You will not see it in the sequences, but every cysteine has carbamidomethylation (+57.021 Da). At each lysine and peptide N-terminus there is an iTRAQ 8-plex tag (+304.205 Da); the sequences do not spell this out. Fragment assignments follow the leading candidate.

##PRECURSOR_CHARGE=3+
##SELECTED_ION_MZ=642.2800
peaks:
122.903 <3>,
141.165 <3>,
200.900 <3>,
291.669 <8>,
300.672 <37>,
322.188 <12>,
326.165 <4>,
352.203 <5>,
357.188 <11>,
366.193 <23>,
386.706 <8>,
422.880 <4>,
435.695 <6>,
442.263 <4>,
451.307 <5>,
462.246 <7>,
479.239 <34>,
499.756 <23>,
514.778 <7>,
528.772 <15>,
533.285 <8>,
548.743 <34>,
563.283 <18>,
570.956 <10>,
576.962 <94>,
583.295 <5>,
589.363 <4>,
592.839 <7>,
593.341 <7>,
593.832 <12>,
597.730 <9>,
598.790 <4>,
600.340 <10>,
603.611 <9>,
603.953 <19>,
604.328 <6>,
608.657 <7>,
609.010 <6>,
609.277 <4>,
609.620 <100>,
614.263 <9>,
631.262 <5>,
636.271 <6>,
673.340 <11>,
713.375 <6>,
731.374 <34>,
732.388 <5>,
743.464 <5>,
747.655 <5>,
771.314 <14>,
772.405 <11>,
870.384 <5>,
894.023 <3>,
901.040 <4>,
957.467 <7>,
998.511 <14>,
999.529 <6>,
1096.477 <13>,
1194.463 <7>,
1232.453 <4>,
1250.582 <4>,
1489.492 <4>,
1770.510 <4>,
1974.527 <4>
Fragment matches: y2 at 322.188, y5 at 631.262, y10 at 1194.463, y10²⁺ at 597.730, b1 at 442.263, b3 at 600.340, b3²⁺ at 300.672, b4 at 731.374, b4²⁺ at 366.193, b6 at 957.467, b6²⁺ at 479.239, b7²⁺ at 528.772, y4-H3PO4 at 462.246, y5-H3PO4 at 533.285, y6-H3PO4 at 604.328, y7-H3PO4 at 771.314, y8-H3PO4 at 870.384, y8-H3PO4²⁺ at 435.695, y10-H3PO4 at 1096.477, y10-H3PO4²⁺ at 548.743, y11-H3PO4²⁺ at 614.263, b3-H2O²⁺ at 291.669, b4-H2O at 713.375, b4-H2O²⁺ at 357.188, b8-H3PO4²⁺ at 563.283, prec-H3PO4³⁺ at 609.620, prec-H2O³⁺ at 636.271
Peptide candidates: {"HGTMPEVS[Phospho]AAAS[Phospho]FR": "almost certain, 99%"}
Modifications: phosphorylation on S8 and phosphorylation on S12; Calculated mass: 1923.8258 Da; Share of listed intensity explained: 57%; Bonds covered: 7 of 13; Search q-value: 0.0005; Source protein: Nitrate/nitrite transporter (PTTT1_LOCUS48196, A0A8J9X9F9); Protein positions: 234-247; Observed mass: 1923.818 Da; Residues the ladder does not order: G2-T3, P5-E6, S8-A9, A10-S12, F13-R14

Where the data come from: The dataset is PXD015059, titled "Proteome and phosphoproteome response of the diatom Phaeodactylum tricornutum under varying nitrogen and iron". Organism of origin: Phaeodactylum tricornutum. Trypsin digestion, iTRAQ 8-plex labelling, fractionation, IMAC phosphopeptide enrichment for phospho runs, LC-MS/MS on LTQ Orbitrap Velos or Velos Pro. Sample conditions: material: cells. Enzyme used for proteolysis: trypsin. Instrument = LTQ Orbitrap Velos.